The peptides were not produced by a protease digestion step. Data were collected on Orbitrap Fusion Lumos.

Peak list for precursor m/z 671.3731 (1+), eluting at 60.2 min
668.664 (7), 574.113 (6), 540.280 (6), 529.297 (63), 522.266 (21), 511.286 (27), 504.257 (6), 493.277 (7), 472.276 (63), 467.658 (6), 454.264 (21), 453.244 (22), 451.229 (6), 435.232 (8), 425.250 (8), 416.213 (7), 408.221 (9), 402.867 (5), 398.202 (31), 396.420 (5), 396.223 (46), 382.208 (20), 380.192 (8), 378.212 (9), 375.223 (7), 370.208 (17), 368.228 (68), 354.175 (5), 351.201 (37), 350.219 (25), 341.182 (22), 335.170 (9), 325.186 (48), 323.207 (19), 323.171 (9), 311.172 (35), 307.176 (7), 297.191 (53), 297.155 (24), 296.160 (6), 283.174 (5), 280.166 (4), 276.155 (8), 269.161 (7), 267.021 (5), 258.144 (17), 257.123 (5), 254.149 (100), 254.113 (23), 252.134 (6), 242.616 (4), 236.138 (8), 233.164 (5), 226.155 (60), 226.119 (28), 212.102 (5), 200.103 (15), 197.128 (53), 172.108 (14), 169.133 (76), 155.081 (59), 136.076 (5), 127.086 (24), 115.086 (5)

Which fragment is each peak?
m/z 276.155: y3
m/z 375.223: y4
m/z 472.276: y5
m/z 529.297: y6
m/z 200.103: b3
m/z 297.155: b4
m/z 396.223: b5
m/z 453.244: b6
m/z 540.280: b7
m/z 258.144: y3-H2O
m/z 454.264: y5-H2O
m/z 511.286: y6-H2O
m/z 378.212: b5-H2O
m/z 435.232: b6-H2O
m/z 522.266: b7-H2O
m/z 115.086: a2
m/z 172.108: a3
m/z 269.161: a4
m/z 368.228: a5
m/z 425.250: a6
m/z 226.119: internal AGP
m/z 254.149: internal GPV
m/z 311.172: internal GPVG
m/z 325.186: internal AGPV
m/z 341.182: internal PVGS

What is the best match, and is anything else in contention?
AAGPVGSL
Conf.: 0.99

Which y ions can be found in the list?
y3, y4, y5 and y6.

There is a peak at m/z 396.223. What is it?
The ion b5 accounts for m/z 396.223: the first 5 residues (AAGPV), charge 1+.

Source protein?
Protein NCBP2AS2 (NCBP2AS2, Q69YL0), residues 55 to 62.

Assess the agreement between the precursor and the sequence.
m/z (calc) = 671.3723; error = +1.2 ppm.